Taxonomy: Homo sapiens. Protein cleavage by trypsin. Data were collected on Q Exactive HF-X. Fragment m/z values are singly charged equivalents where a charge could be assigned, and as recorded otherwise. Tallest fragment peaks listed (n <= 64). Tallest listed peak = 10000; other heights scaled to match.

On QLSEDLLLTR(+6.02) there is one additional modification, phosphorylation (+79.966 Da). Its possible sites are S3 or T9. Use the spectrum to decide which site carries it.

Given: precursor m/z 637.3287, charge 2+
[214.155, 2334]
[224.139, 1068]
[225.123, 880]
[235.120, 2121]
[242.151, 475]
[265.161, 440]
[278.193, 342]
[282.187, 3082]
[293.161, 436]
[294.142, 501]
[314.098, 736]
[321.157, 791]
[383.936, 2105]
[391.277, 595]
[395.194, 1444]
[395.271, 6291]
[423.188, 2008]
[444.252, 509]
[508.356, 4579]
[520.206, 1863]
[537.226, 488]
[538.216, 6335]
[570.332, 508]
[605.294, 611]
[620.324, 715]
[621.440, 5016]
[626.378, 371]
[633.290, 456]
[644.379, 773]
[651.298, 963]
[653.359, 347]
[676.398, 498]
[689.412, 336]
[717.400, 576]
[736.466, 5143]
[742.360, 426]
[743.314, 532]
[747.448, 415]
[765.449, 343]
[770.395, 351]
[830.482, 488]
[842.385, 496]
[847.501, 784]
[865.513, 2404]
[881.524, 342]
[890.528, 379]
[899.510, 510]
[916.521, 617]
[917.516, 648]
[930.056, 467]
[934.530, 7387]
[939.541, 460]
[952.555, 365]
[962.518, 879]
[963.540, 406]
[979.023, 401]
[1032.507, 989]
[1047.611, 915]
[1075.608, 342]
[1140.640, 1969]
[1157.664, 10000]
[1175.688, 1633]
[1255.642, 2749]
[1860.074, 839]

The assignment to S3 agrees with y3+ at 395.271, y5+ at 621.440 and y6+ at 736.466, while the assignment to T9 does not. So it is S3: QLS(+79.97)EDLLLTR(+6.02).

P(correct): 99%
Labelled peaks:
- 214.155: a2+
- 224.139: b2-H2O+
- 225.123: b2-NH3+
- 242.151: b2+
- 265.161: y2-NH3+
- 282.187: y2+
- 395.271: y3+
- 508.356: y4+
- 621.440: y5+
- 736.466: y6+
- 847.501: y7-H2O+
- 865.513: y7+
- 934.530: y8-H3PO4+
- 1032.507: y8+
- 1047.611: y9-H3PO4+